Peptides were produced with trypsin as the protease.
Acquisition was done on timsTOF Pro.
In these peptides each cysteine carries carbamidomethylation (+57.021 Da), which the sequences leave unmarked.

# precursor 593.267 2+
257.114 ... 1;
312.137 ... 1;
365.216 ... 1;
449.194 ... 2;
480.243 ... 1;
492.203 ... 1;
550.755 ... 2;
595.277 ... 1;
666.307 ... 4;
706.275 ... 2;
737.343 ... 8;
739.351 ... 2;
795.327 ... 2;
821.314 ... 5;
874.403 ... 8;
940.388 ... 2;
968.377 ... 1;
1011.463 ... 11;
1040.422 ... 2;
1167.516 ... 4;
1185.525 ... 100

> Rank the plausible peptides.
SSHHAGEDFAK
Conf.: 99%
Runners-up: nothing close

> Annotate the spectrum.
365.216: y3; 480.243: y4; 666.307: y6; 737.343: y7; 874.403: y8; 1011.463: y9; 821.314: b8; 968.377: b9; 940.388: a9; 1185.525: parent

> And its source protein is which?
Lipoyl synthase (lipA, B8GW82), residues 302 to 312.